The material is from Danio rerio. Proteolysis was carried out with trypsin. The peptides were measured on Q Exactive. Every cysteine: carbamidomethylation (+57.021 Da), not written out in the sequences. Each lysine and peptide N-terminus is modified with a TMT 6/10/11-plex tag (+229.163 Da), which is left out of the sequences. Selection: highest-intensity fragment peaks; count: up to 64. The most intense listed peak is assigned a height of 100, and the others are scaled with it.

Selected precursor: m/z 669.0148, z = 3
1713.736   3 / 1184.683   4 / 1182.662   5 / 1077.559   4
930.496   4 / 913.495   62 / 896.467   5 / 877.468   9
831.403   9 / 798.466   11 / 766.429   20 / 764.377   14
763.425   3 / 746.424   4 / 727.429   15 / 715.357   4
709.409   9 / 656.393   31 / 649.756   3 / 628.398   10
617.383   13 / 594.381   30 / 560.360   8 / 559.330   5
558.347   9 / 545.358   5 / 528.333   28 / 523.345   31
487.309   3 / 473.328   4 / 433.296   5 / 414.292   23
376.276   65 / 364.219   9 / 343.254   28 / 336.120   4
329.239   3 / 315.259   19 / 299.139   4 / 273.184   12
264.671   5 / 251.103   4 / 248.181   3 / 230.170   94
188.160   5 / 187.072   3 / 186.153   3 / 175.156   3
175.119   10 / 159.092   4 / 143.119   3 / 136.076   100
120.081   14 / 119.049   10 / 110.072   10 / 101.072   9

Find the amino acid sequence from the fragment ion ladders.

Precursor at m/z 669.0148 and 3+, hence neutral mass 2004.023 Da.

In the y series, reading runs from the C-terminus and begins at water plus a proton (19.018):
y1 376.276: +357.258 = K(+229.16)
y2 523.345: +147.069 = F
y3 594.381: +71.036 = A
y4 709.409: +115.028 = D
y5 766.429: +57.020 = G
Gap between the last y ion and the whole peptide (MH+): 1238.60 = an unassigned stretch

Stepping through the b ions from the N-terminus, beginning from a proton (1.007):
b1 343.254: +342.247 = L/I with the terminal +229.16
b2 414.292: +71.038 = A
b3 528.333: +114.041 = N
b4 656.393: +128.060 = Q
b5 727.429: +71.036 = A
b6 798.466: +71.037 = A
b7 913.495: +115.029 = D

b 913.495 plus y 766.429 differs from the neutral mass plus two protons by 326.11 = a mass that would fit Y + Y

These singly charged ions give only part of the sequence: LANQAAD{326.11}GDAFK. L is written for L/I.

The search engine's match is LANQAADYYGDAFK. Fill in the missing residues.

The gap of 326.11 is YY, calculated 326.127.
Calculated mass 2004.036 Da; observed 2004.023 Da.

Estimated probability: 99%
Peak identities: {"immonium Y": 136.076, "tag ion": 230.170, "y1": 376.276, "b7": 913.495, "b4": 656.393, "y2": 523.345, "y3": 594.381, "b3": 528.333, "b1": 343.254, "b2": 414.292, "y5": 766.429, "a1": 315.259, "b5": 727.429, "immonium F": 120.081, "b6": 798.466, "a4": 628.398, "immonium Q": 101.072, "y4": 709.409, "b7-NH3": 896.467, "int YGD": 336.120, "int AD": 187.072}